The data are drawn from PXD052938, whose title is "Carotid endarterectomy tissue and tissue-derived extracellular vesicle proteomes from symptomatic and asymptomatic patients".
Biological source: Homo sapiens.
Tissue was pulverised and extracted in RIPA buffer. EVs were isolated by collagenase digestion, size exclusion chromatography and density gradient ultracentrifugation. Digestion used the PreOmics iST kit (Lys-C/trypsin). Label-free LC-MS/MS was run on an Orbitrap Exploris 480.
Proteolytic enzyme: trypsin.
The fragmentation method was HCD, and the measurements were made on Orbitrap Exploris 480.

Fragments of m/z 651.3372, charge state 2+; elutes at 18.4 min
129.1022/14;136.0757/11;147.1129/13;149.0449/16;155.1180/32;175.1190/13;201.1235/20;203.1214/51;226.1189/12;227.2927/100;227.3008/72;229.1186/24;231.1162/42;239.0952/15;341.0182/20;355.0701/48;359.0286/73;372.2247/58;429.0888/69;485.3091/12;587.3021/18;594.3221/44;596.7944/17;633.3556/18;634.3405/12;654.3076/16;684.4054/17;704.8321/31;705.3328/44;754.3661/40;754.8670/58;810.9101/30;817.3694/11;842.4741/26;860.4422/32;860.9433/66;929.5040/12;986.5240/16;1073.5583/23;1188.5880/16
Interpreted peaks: 129.1022 y1-H2O, 147.1129 y1, 201.1235 a2, 229.1186 b2, 372.2247 y3, 485.3091 y4, 684.4054 y6, 817.3694 b9, 842.4741 y8, 929.5040 y9, 986.5240 y10, 1073.5583 y11, 1188.5880 y12
Proposed peptide: IDSGSSAAQLPQK
Est. probability: 0.99
Mods: none
Chemical formula: C54H92N16O21
Calculated mass: 1300.6623 Da
Mass error: -1.9 ppm
Cleavages seen: 9 of 12
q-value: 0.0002
Neutral mass: 1300.660 Da
Specificity: one end was not made by the enzyme
Residues whose order the peaks leave open: S6-A7, A8-Q9, P11-Q12